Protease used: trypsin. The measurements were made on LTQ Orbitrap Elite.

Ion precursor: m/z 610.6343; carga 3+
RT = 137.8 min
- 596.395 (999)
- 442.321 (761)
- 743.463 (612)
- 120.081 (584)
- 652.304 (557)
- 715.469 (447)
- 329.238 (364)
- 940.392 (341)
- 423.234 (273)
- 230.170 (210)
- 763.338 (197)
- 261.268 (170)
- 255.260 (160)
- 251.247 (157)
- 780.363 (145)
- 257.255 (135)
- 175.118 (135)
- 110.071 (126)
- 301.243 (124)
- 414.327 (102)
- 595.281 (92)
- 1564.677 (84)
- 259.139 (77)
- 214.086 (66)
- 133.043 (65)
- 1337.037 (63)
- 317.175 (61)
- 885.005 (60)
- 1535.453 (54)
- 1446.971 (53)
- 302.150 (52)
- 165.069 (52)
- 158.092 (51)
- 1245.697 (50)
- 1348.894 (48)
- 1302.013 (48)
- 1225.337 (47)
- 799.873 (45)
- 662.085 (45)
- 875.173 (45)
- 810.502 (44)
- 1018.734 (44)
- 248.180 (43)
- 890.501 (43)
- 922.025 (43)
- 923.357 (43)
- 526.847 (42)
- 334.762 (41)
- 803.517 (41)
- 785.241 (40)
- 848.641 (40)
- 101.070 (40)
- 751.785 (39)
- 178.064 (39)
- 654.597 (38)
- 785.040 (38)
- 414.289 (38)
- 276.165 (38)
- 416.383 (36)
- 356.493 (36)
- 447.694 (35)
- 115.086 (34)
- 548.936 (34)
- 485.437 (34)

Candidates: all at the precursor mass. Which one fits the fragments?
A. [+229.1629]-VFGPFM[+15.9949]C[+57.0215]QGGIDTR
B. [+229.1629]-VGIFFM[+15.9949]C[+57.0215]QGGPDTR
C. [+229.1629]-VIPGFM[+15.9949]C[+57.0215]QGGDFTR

C
Matched fragment ions of the b and y series: 3 for A, 3 for B and 12 for C.

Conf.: very high, 99%
Matched peaks: b4 at 596.395, b2 at 442.321, b5 at 743.463, imm. F at 120.081, y6 at 652.304, a5 at 715.469, b1 at 329.238, y8 at 940.392, y3 at 423.234, whole tag at 230.170, y7-NH3 at 763.338, y7 at 780.363, y1 at 175.118, a1 at 301.243, a2 at 414.327, y5 at 595.281, y2-NH3 at 259.139, imm. C(cam) at 133.043, int. PGF at 302.150, y1-NH3 at 158.092, b6 at 890.501, y8-NH3 at 923.357, imm. Q at 101.070, y2 at 276.165